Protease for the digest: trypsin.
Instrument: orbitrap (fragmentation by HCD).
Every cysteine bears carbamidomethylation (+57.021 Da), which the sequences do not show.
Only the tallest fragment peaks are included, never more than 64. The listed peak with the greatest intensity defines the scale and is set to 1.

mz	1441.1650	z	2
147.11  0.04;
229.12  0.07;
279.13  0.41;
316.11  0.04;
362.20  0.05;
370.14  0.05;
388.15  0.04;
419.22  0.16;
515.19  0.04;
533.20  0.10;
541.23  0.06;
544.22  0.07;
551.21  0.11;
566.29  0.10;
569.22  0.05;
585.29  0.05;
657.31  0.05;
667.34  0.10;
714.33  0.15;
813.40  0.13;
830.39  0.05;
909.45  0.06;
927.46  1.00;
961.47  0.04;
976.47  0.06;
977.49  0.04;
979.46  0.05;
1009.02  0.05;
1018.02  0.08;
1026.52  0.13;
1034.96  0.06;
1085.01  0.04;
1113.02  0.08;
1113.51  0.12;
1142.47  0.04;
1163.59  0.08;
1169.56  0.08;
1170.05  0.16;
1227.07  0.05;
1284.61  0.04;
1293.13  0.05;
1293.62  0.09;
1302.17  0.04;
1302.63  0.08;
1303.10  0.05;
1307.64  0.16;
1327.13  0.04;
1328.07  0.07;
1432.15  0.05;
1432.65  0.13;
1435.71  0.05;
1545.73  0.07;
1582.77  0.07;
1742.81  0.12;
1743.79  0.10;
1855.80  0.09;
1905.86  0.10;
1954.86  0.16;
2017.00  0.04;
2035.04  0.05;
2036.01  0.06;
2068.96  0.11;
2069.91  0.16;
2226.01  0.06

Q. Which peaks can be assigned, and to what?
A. y1 = 147.11 | b2 = 229.12 | internal AED = 316.11 | y4 = 362.20 | y5 = 419.22 | b5 = 544.22 | y6 = 566.29 | b6 = 657.31 | y7 = 667.34 | b7 = 714.33 | b8 = 813.40 | y9-H2O = 909.45 | y9 = 927.46 | b9 = 976.47 | y10 = 1026.52 | y18++ = 1034.96 | y20++ = 1113.02 | y20++ 13C = 1113.51 | y11 = 1163.59 | y21++ = 1169.56 | y21++ 13C = 1170.05 | y22++ = 1227.07 | y13 = 1307.64 | prec-H2O++ = 1432.15 | prec-NH3++ = 1432.65 | y14 = 1435.71 | y15 = 1582.77 | y16 = 1742.81 | b16 = 1855.80 | y17 = 1905.86 | b17 = 1954.86

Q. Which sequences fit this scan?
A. VEAEDLGVYYCFQGSHVPYTFGGGTK (confidence 99%)

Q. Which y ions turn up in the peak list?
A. y1, y4, y5, y6, y7, y9, y10, y11, y13, y14, y15, y16, y17, y18, y20, y21 and y22.

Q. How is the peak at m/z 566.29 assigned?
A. m/z 566.29 is labelled y6, which refers to the last 6 residues (FGGGTK), charge 1+.

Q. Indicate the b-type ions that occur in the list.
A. b2, b5, b6, b7, b8, b9, b16 and b17.

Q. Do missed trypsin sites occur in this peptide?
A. Missed sites: 0.